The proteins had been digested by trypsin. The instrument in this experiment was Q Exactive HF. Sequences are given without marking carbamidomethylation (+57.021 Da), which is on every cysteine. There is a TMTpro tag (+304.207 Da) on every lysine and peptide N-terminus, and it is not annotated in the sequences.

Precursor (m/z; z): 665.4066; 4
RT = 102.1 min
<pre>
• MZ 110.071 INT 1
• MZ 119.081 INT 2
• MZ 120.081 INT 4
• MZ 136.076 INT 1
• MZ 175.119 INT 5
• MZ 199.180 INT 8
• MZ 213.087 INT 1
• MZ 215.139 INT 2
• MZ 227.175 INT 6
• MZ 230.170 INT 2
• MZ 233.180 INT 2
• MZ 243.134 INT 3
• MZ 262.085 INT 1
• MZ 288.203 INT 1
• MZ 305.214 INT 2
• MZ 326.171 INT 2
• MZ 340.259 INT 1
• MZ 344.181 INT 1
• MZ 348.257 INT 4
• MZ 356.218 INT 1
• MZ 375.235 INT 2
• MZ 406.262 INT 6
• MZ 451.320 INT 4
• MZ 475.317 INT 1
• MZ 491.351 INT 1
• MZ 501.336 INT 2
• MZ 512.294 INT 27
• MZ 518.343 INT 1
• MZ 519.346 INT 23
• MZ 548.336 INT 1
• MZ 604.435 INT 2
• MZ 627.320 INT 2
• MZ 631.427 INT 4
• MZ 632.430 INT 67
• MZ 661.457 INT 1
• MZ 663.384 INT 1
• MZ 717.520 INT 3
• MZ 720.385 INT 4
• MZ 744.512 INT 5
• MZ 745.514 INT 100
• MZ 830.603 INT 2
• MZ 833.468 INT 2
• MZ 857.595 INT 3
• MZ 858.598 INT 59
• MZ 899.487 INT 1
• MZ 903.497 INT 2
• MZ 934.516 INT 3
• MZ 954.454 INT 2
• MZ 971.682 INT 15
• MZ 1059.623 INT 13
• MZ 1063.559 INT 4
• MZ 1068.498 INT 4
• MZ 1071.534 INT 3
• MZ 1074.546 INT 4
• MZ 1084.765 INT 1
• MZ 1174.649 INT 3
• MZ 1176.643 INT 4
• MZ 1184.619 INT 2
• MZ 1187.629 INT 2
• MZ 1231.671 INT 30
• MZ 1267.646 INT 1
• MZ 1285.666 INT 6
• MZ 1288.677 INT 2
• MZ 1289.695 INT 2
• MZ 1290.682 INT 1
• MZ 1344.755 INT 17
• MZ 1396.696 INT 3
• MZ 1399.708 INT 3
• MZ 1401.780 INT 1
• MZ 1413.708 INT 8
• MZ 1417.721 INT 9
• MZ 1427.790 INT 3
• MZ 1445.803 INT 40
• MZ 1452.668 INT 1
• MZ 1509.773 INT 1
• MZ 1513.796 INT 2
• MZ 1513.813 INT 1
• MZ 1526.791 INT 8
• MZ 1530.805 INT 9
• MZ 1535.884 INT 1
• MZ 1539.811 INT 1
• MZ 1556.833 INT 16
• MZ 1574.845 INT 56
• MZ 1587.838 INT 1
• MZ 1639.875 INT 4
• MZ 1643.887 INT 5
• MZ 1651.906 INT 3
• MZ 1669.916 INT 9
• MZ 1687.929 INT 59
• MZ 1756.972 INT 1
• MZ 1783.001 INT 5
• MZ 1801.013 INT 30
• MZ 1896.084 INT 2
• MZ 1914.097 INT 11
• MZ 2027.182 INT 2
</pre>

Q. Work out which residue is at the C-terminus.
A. R = arginine.

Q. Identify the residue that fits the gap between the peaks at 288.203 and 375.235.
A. Observed 87.032, residue mass 87.032, matched to serine (S).

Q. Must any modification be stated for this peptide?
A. Modifications to report: none.

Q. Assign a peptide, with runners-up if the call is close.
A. TILLLLLETLGDKDHSIR
Estimated confidence: 0.99
Close rivals: nothing close

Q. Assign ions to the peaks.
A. y1 = 175.119 | y2 = 288.203 | y3 = 375.235 | y4 = 512.294 | y5 = 627.320 | y6 = 1059.623 | y7 = 1174.649 | y8 = 1231.671 | y9 = 1344.755 | y10 = 1445.803 | y11 = 1574.845 | y12 = 1687.929 | y13 = 1801.013 | y14 = 1914.097 | y15 = 2027.182 | b1 = 406.262 | b2 = 519.346 | b3 = 632.430 | b4 = 745.514 | b5 = 858.598 | b6 = 971.682 | b7 = 1084.765 | y10-H2O = 1427.790 | y11-H2O = 1556.833 | y12-H2O = 1669.916 | y13-H2O = 1783.001 | y14-H2O = 1896.084 | b2-H2O = 501.336 | a2 = 491.351 | a3 = 604.435 | a4 = 717.520 | a5 = 830.603 | internal IL-CO = 199.180 | internal TL = 215.139 | internal IL = 227.175 | internal LE = 243.134 | internal LET-H2O = 326.171 | internal ILL = 340.259 | internal LET = 344.181 | internal LLE = 356.218 | internal DK = 548.336 | internal GDKD = 720.385 | H immonium = 110.071 | tag ion = 305.214

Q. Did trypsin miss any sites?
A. The sequence shows 1: after K13.

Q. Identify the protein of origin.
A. Cytoplasmic linker associated protein 1 (Clasp1, F1LNQ9), residues 1386 to 1403.